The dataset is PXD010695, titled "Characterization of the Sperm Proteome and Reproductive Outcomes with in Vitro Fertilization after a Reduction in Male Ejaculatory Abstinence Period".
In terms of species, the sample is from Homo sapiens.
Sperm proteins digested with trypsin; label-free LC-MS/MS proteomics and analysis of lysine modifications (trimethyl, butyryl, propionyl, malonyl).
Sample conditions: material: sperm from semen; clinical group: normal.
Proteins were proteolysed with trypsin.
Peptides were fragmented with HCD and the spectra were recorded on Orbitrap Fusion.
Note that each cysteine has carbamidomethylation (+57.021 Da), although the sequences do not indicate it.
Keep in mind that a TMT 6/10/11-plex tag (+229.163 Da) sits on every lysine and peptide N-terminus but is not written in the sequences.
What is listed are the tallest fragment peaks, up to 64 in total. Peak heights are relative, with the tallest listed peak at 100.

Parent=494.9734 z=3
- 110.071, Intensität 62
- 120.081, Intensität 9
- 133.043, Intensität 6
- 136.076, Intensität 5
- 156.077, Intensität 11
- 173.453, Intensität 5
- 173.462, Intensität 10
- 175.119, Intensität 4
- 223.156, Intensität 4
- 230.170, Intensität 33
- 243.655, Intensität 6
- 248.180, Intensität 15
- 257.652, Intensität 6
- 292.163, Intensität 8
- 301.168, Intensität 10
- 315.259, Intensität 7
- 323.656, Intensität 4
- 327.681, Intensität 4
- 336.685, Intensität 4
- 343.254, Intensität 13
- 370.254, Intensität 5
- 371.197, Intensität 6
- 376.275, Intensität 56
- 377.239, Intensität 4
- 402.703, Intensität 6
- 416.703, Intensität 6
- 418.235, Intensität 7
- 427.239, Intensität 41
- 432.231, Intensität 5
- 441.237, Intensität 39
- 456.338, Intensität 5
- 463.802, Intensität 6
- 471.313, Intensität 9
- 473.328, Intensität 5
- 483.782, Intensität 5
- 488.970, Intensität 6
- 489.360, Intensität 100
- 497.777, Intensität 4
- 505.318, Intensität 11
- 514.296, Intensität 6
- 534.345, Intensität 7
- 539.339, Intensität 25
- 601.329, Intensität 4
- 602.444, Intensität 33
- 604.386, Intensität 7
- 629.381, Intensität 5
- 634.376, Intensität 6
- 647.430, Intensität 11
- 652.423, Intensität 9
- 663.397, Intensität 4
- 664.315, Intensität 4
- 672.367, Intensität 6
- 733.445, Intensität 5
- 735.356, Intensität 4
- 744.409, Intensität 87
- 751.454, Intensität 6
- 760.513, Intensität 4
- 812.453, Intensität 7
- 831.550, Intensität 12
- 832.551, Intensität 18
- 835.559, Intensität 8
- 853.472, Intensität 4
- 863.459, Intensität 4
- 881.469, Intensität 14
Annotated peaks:
| m/z | ion |
|---|---|
| 376.275 | y1 |
| 489.360 | y2 |
| 602.444 | y3 |
| 370.254 | y4 2+ |
| 343.254 | b1 |
| 471.313 | b2 |
| 629.381 | b4 |
| 744.409 | b5 |
| 881.469 | b6 |
| 441.237 | b6 2+ |
| 497.777 | b7 2+ |
| 863.459 | b6-H2O |
| 432.231 | b6-H2O 2+ |
| 315.259 | a1 |
| 853.472 | a6 |
| 488.970 | p-H2O 3+ |
| 110.071 | imm. H |
| 230.170 | cleaved tag |
What it could be:
1. LQTGDHILK (0.99)
Formula: C61[13C]8H117N15[15N]2O18 | Cleavages seen: 7 of 8 | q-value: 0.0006 | Protein: InaD-like protein (PATJ, Q8NI35) | Residues: 287-295 | Neutral mass: 1481.898 Da | Order taken from the database: T3-G4